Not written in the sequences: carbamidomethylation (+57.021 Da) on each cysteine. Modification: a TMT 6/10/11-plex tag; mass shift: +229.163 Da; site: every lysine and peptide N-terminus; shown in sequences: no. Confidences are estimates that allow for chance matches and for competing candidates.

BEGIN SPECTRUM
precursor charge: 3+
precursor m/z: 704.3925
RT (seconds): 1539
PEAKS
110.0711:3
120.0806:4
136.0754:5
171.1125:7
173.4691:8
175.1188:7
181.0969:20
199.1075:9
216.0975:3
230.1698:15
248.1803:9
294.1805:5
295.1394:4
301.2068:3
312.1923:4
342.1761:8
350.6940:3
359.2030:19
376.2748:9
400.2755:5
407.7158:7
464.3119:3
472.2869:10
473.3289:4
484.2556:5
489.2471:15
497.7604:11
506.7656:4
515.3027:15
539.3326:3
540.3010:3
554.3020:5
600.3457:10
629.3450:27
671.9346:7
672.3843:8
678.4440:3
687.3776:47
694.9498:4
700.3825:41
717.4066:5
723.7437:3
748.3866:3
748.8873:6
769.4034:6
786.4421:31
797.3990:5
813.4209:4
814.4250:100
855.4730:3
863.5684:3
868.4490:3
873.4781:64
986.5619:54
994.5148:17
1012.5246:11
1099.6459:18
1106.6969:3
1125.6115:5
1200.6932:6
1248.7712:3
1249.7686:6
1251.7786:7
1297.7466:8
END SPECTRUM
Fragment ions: 171.1125 = int. PT-CO, 175.1188 = y1, 181.0969 = int. PT-H2O, 199.1075 = int. PT, 216.0975 = int. SQ, 230.1698 = intact tag, 294.1805 = int. PTI-H2O, 312.1923 = int. PTI, 342.1761 = y3-NH3, 359.2030 = y3, 400.2755 = b2, 472.2869 = y4, 515.3027 = b3, 600.3457 = y5, 629.3450 = b4, 672.3843 = a5, 687.3776 = y6, 700.3825 = b5, 786.4421 = y7, 797.3990 = b6-NH3, 814.4250 = b6, 855.4730 = y8-H2O, 873.4781 = y8, 986.5619 = y9, 994.5148 = b8-H2O, 1012.5246 = b8, 1099.6459 = y10, 1125.6115 = b9, 1200.6932 = y11, 1297.7466 = y12
Putative peptide: GLDNANPTILSVSQLPSR
Confidence: confident, 99%
Modifications: only the fixed ones
Elemental formula: C88[13C]4H156N25[15N]O30
Calculated mass: 2110.1585 Da
Mass error: -1.3 ppm
Share of listed intensity explained: 77%
Backbone bonds with an ion: 15 of 17
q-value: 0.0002
Taxon: Chaetomium thermophilum
Precursor neutral mass: 2110.156 Da
Residues whose order the peaks leave open: G1-L2, P16-S17

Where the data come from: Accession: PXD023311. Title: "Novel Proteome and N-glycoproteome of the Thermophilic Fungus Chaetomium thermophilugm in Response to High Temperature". Biological source: Thermochaetoides thermophila. Experimental condition: strain: CGMCC 3.17990; material: mycelium; medium: CCM medium; time: 3 days growth; temperature: 30, 50 and 55 °C mixed in one TMT set; fraction: 15. Digestion: trypsin. Tandem mass spectra were obtained on Q Exactive Plus by means of HCD fragmentation.